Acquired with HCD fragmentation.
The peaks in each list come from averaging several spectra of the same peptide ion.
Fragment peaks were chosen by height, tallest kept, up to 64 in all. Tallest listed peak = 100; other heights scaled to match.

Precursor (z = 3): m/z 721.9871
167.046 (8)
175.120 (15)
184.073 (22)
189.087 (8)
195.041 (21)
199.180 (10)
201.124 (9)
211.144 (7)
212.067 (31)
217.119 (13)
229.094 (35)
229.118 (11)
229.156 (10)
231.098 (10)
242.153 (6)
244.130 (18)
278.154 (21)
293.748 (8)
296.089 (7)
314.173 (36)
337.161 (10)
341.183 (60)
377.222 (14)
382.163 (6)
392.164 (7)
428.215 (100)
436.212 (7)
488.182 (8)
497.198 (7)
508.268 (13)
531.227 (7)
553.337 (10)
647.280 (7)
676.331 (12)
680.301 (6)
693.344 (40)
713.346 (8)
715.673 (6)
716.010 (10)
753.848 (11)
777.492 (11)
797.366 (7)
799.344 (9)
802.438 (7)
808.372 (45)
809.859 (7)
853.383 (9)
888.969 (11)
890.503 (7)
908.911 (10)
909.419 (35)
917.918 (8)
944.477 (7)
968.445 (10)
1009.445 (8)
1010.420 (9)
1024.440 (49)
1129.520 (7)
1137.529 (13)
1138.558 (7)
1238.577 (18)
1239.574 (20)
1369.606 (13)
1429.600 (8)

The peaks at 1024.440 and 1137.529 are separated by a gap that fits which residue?
Observed 113.089, residue mass 113.084, matched to leucine or isoleucine (L/I).

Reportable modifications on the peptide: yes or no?
Yes, deamidation on N13.

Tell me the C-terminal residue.
K (lysine).

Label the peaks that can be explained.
{"201.124": "internal ID-28", "212.067": "b2-17", "229.094": "b2", "229.118": "internal ID", "231.098": "internal TE", "278.154": "y2", "337.161": "internal AQH", "377.222": "y3", "508.268": "y4", "676.331": "y6-17", "693.344": "y6", "753.848": "y13(2+)", "808.372": "y7", "853.383": "y15(2+)", "908.911": "y16-18(2+)", "909.419": "y8", "917.918": "y16(2+)", "968.445": "y17(2+)", "1009.445": "b18(2+)", "1010.420": "b9-17", "1024.440": "y9", "1137.529": "y10", "1238.577": "y11", "1239.574": "y11 iso1", "1369.606": "y12"}

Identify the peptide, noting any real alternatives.
NNTEAQHMTIDTN(deam)GQMVMK, probability 99%

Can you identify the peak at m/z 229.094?
For m/z 229.094, the assignment is b2: the first 2 residues (NN), charge 1+.

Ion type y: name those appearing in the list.
y2, y3, y4, y6, y7, y8, y9, y10, y11, y12, y13, y15, y16 and y17.

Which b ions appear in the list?
b2 and b18.